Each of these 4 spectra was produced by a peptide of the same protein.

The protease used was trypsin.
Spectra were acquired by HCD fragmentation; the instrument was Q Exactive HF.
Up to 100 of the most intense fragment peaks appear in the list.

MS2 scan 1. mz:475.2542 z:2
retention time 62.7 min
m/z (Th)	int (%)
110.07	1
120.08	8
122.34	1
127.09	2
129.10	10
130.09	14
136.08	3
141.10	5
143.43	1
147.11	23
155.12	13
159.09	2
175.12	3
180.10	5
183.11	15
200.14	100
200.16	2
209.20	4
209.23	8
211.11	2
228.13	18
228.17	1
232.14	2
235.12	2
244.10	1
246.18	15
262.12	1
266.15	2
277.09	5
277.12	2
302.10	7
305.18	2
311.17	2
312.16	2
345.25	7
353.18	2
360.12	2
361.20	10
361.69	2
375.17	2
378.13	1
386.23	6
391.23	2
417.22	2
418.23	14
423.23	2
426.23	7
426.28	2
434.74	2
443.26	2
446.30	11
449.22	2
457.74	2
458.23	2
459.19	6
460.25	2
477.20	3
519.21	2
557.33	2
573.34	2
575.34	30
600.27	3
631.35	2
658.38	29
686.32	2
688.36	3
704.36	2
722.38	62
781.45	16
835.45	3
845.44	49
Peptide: NLM[Oxidation]ETVVK
Conf.: confident, 99%
Matched peaks: 129.10 [y1-H2O], 130.09 [y1-NH3], 147.11 [y1], 200.14 [a2], 211.11 [b2-NH3], 228.13 [b2], 228.17 [y2-H2O], 246.18 [y2], 277.09 [int M[Oxidation]E], 311.17 [b3-CH4SO], 345.25 [y3], 353.18 [y6-NH3 2+], 360.12 [int M[Oxidation]ET-H2O], 361.69 [y6 2+], 375.17 [b3], 378.13 [int M[Oxidation]ET], 386.23 [y7-CH4SO 2+], 418.23 [y7 2+], 443.26 [precursor-CH4SO 2+], 446.30 [y4], 477.20 [int M[Oxidation]ETV], 557.33 [y5-H2O], 575.34 [y5], 658.38 [y6-CH4SO], 686.32 [b6-H2O], 704.36 [y6-H2O], 722.38 [y6], 835.45 [y7]

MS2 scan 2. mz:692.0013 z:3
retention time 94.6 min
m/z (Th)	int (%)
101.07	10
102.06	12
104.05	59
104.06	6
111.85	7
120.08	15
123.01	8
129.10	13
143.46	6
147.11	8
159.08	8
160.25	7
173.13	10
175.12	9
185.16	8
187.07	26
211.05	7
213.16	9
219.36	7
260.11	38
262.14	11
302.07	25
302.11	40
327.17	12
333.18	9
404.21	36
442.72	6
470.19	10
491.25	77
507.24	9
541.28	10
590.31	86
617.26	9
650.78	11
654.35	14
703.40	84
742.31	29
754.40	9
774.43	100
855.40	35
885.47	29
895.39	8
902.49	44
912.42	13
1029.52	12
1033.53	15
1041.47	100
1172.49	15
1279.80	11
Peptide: FVHDNELGEMQALVSAADK
Conf.: confident, 99%
Matched peaks: 101.07 [imm. Q], 102.06 [imm. E], 104.05 [imm. M], 120.08 [imm. F], 129.10 [y1-H2O], 147.11 [y1], 159.08 [int SA], 185.16 [int LV-CO], 187.07 [int GE], 213.16 [int LV], 260.11 [int MQ], 262.14 [y2], 333.18 [y3], 404.21 [y4], 491.25 [y5], 590.31 [y6], 650.78 [b11 2+], 703.40 [y7], 742.31 [b6], 774.43 [y8], 855.40 [b7], 885.47 [y9-NH3], 895.39 [b8-NH3], 902.49 [y9], 912.42 [b8], 1033.53 [y10], 1041.47 [b9], 1172.49 [b10]

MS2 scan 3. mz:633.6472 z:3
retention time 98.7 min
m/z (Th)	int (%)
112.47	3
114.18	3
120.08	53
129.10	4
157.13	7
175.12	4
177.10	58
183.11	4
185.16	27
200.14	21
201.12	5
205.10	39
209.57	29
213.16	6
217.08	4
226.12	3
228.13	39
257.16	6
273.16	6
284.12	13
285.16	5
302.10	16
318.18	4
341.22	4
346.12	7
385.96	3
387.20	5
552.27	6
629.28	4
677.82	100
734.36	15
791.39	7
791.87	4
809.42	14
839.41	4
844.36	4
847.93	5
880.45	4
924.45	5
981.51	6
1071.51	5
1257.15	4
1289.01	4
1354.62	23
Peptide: GFLNLPADFDKEEFTR
Conf.: confident, 99%
Matched peaks: 120.08 [imm. F], 175.12 [y1], 177.10 [a2], 200.14 [int LN-CO], 205.10 [b2], 228.13 [int LN], 284.12 [int PAD], 318.18 [b3], 341.22 [int LNL], 552.27 [y4], 629.28 [y10 2+], 677.82 [y11 2+], 734.36 [y12 2+], 791.39 [y13 2+], 809.42 [y6], 839.41 [y14-NH3 2+], 847.93 [y14 2+], 924.45 [y7], 1071.51 [y8], 1354.62 [y11]

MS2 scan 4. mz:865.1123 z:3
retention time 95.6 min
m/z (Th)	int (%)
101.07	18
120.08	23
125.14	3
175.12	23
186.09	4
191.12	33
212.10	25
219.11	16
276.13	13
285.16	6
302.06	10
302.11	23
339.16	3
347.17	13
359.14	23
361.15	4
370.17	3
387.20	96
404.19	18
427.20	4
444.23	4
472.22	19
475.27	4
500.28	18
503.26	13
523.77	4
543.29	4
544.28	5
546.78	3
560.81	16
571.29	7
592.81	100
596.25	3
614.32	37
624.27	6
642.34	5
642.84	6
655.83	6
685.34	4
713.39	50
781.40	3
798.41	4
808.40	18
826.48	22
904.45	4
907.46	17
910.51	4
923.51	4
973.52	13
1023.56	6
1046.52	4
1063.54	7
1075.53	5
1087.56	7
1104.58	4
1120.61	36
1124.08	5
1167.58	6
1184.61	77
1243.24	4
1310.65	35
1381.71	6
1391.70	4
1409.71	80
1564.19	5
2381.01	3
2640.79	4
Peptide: AFQGVVLAHTDGNVPNM[Oxidation]IVNIPDR
Conf.: confident, 99%
Matched peaks: 101.07 [imm. Q], 120.08 [imm. F], 175.12 [y1], 186.09 [int QG], 191.12 [a2], 212.10 [int PN], 219.11 [b2], 276.13 [int FQ], 285.16 [int QGV], 347.17 [b3], 359.14 [int PNM[Oxidation]], 370.17 [y3-NH3], 387.20 [y3], 404.19 [b4], 472.22 [int PNM[Oxidation]I], 475.27 [a5], 500.28 [y4], 503.26 [b5], 544.28 [y9 2+], 560.81 [y10-CH4SO 2+], 571.29 [int PNM[Oxidation]IV], 592.81 [y10 2+], 614.32 [y5], 642.34 [y11 2+], 642.84 [y11 2+ 13C], 655.83 [b13 2+], 685.34 [int PNM[Oxidation]IVN], 713.39 [y6], 826.48 [y7], 904.45 [y16 2+], 923.51 [b9], 973.52 [y8], 1023.56 [y9-CH4SO], 1087.56 [y9], 1120.61 [y10-CH4SO], 1124.08 [y21 2+], 1167.58 [y10-NH3], 1184.61 [y10], 1310.65 [b13], 1391.70 [b14-H2O], 1409.71 [b14]

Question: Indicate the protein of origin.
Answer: Glucose-6-phosphate isomerase (pgi, A0A3S6QQ96, Liquorilactobacillus hordei).

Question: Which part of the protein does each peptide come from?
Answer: FVHDNELGEMQALVSAADK (14-32), GFLNLPADFDKEEFTR (46-61), NLMETVVK (323-330), AFQGVVLAHTDGNVPNMIVNIPDR (365-388).

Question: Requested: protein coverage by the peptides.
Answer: Sequence coverage is 15% (67 of 449 residues).